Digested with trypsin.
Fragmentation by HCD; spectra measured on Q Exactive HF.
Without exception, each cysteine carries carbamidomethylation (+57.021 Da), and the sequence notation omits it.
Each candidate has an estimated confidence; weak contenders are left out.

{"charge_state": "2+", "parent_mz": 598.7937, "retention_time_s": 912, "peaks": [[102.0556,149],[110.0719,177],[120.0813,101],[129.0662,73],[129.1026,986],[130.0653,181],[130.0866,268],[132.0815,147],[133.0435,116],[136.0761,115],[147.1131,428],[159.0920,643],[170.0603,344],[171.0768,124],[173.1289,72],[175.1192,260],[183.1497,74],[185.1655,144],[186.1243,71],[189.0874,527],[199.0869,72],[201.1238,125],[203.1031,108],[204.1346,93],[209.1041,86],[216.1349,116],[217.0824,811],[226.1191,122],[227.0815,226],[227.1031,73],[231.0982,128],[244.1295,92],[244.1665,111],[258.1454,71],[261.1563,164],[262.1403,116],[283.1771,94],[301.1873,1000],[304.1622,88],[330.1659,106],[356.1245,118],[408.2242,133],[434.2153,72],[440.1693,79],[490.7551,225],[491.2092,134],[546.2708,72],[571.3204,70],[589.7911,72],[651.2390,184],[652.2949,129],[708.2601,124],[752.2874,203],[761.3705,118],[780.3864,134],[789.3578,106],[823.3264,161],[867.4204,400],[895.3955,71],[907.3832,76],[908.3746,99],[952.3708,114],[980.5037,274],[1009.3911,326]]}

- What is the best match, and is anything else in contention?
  {"SELSKEDFNK": "99%"}

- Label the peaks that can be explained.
  immonium E 102.06, immonium F 120.08, y1-18 129.10, y1-17 130.09, y1 147.11, a2 189.09, b2 217.08, y2-17 244.13, y2 261.16, b3 330.17, y3 408.22, y7^2+ 434.22, y8^2+ 490.76, y9-18^2+ 546.27, parent-18^2+ 589.79, y5 652.29, a7 761.37, y6 780.39, b7 789.36, y7 867.42, y8 980.50
Likely interfering peptide: WGEATCNDDK (2+), giving y2 262.14, y4 491.21, y5 651.24, y6 752.29, y7 823.33, y8 952.37, y9 1009.39